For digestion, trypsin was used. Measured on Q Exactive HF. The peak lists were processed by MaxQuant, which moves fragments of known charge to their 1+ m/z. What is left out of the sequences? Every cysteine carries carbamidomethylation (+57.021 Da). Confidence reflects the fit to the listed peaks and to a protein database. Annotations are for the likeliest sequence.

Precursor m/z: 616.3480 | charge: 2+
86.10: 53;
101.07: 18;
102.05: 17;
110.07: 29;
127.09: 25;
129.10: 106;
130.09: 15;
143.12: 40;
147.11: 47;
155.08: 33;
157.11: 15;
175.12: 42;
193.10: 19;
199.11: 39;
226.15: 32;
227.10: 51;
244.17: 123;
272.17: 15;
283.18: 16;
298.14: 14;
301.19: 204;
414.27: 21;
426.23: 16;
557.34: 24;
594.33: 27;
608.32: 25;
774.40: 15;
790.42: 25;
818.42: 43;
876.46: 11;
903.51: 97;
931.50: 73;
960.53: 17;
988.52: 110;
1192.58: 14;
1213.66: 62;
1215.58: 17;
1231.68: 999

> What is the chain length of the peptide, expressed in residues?
11 residues long.

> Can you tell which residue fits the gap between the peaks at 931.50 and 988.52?
The residue mass of glycine (G) is 57.02, which matches the gap of 57.02.

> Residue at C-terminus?
Lysine, written K.

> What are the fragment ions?
147.11 (y1 +K) | 244.17 (y2 +P) | 301.19 (y3 +G) | 414.27 (y4 +I) | 557.34 (b5) | 818.42 (b7 +CT) | 931.50 (b8 +I) | 988.52 (b9 +G) | 129.10 (y1-H2O) | 130.09 (y1-NH3) | 226.15 (y2-H2O) | 283.18 (y3-H2O) | 903.51 (a8) | 960.53 (a9) | 1231.68 (p) | 86.10 (immonium L/I)

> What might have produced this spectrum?
RSSIICTIGPK
Est. probability: 0.99
Runners-up: n/a